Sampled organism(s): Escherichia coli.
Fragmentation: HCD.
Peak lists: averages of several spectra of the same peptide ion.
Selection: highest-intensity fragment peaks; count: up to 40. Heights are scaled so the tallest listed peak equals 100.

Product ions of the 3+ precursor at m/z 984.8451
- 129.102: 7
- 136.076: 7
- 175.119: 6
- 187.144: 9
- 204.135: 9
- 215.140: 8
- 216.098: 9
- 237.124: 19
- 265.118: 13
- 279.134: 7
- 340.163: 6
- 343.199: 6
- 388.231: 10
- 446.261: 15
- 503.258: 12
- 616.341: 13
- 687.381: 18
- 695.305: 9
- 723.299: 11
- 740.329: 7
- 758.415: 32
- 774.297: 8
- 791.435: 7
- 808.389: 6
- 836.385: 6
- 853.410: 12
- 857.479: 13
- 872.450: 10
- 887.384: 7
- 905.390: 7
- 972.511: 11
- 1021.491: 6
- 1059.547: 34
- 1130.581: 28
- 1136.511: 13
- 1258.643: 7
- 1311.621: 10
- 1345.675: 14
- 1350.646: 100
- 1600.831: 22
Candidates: {"NMSHLAELVASAKAAISQASDVAALDNVR": "90%"}
Modified residues: none; Molecular formula: C124H210N38O43S; Share of listed intensity explained: 42%
Labelled peaks: {"175.119": "y1", "216.098": "internal-SQ", "343.199": "internal-AAIS", "388.231": "y3", "503.258": "y4", "616.341": "y5", "687.381": "y6", "758.415": "y7", "857.479": "y8", "972.511": "y9", "1059.547": "y10", "1130.581": "y11", "1258.643": "y12", "1345.675": "y13", "1600.831": "y16"}